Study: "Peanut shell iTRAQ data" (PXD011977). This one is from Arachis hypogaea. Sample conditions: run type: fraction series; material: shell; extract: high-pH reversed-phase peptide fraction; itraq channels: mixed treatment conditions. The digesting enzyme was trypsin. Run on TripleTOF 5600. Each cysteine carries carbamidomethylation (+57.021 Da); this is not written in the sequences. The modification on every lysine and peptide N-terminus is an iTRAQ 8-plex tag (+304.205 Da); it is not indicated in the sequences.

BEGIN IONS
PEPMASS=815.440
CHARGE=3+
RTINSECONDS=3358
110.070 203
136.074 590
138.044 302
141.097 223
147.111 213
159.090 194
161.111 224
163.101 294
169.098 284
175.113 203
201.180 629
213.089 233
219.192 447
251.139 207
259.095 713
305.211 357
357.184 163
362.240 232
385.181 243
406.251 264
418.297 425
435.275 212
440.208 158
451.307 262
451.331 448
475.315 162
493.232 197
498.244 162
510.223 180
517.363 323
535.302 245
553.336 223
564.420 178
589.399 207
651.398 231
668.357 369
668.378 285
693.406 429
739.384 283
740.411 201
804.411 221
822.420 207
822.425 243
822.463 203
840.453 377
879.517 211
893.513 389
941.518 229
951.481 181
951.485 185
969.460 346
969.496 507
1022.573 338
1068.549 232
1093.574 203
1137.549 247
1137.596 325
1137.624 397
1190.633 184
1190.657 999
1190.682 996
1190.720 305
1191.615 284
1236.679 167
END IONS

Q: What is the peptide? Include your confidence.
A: TFDATEVSVPAESIYELLR, 99%

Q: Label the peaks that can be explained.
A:
- 136.07: Y immonium
- 305.21: tag ion
- 493.23: int. ESIY
- 553.34: b2
- 668.36: b3
- 693.41: y5
- 739.38: b4
- 822.43: b5-H2O
- 840.45: b5
- 893.51: y7
- 951.48: b6-H2O
- 969.50: b6
- 1068.55: b7
- 1093.57: y9
- 1190.63: y10